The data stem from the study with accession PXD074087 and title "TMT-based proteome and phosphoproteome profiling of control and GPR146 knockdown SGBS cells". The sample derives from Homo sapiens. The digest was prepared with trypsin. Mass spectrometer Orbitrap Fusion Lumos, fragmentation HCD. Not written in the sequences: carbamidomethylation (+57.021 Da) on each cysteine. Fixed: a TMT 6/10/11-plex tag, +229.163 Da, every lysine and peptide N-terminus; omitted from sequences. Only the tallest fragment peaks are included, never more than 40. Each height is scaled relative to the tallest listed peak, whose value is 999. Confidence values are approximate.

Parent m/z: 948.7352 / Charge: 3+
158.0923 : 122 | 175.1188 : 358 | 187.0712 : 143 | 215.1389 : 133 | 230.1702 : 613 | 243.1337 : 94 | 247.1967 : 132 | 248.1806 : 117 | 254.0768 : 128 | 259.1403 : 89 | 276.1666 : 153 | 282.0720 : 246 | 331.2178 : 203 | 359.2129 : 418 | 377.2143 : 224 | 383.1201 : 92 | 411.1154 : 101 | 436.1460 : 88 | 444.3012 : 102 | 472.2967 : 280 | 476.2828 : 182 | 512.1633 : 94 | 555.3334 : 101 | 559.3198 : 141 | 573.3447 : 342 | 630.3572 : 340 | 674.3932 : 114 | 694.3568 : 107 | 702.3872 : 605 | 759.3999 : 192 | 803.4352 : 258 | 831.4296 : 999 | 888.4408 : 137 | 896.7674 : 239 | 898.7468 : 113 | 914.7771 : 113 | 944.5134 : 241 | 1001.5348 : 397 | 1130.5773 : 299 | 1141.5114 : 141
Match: ELTEELGELEAS(+79.97)S(+79.97)DEEAM(+15.99)VTTR
Certainty: secure
Lower-ranked matches: -
Modified residues: phosphorylation on S12, phosphorylation on S13 and oxidation on M18
Molecular formula: C107[13C]4H185N26[15N]O53P2S
Backbone bonds with an ion: 13 of 21
Residues the ladder does not order: L9-E16, A17-M18
Peak assignments:
158.0923 : 122 <y1-NH3> | 175.1188 : 358 <y1> | 187.0712 : 143 <int(GE)> | 215.1389 : 133 <int(LT)> | 230.1702 : 613 <intact tag> | 243.1337 : 94 <int(EL)> | 247.1967 : 132 <unassigned> | 248.1806 : 117 <unassigned> | 254.0768 : 128 <unassigned> | 259.1403 : 89 <y2-NH3> | 276.1666 : 153 <y2> | 282.0720 : 246 <unassigned> | 331.2178 : 203 <a1> | 359.2129 : 418 <b1> | 377.2143 : 224 <y3> | 383.1201 : 92 <unassigned> | 411.1154 : 101 <unassigned> | 436.1460 : 88 <unassigned> | 444.3012 : 102 <a2> | 472.2967 : 280 <b2> | 476.2828 : 182 <y4> | 512.1633 : 94 <unassigned> | 555.3334 : 101 <b3-H2O> | 559.3198 : 141 <y5-CH4SO> | 573.3447 : 342 <b3> | 630.3572 : 340 <y6-CH4SO> | 674.3932 : 114 <a4> | 694.3568 : 107 <y6> | 702.3872 : 605 <b4> | 759.3999 : 192 <y7-CH4SO> | 803.4352 : 258 <a5> | 831.4296 : 999 <b5> | 888.4408 : 137 <y8-CH4SO> | 896.7674 : 239 <unassigned> | 898.7468 : 113 <unassigned> | 914.7771 : 113 <unassigned> | 944.5134 : 241 <b6> | 1001.5348 : 397 <b7> | 1130.5773 : 299 <b8> | 1141.5114 : 141 <unassigned>